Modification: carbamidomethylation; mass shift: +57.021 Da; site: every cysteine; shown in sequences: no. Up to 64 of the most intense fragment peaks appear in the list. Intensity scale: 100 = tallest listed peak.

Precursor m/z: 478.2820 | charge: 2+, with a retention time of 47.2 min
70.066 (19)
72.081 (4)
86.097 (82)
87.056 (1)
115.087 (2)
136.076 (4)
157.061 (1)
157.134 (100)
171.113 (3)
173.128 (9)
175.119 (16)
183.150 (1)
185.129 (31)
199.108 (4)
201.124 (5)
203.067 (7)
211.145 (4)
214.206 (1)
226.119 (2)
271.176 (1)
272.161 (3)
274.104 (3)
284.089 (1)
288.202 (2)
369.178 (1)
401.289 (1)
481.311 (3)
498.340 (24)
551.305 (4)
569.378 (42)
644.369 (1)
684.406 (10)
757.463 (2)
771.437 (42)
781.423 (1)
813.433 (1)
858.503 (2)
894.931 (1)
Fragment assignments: {"y_1 +R": 175.119, "y_2 +L": 288.202, "y_3 +L": 401.289, "y_4 +P": 498.340, "y_5 +A": 569.378, "y_6 +D": 684.406, "y_7 +S": 771.437, "b_2 +AL": 185.129, "b_3 +S": 272.161, "y_2-NH3": 271.176, "y_4-NH3": 481.311, "b_4-H2O": 369.178, "a_2": 157.134, "int. LS-CO": 173.128, "int. PL-CO": 183.150, "int. LS": 201.124, "int. SD": 203.067, "int. PL": 211.145, "int. SDA": 274.104, "imm P": 70.066, "imm L/I": 86.097}
Rank 1: ALSDAPLLR
Conf.: 99%
Mods: none
Chemical formula: C42H74N12O13
Calculated monoisotopic mass: 954.5498 Da
Matched intensity: 92%
Bonds covered: 7 of 8
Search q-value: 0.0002
Protein match: Uroporphyrinogen decarboxylase (hemE, A0ACD4B4V2)
Measured neutral mass: 954.549 Da

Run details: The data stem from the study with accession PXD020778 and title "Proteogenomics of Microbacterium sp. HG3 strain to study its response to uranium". Source organism: Microbacterium sp. The sample: strain: HG3. Proteins were subjected to digestion with trypsin. For these measurements the instrument was Q Exactive HF.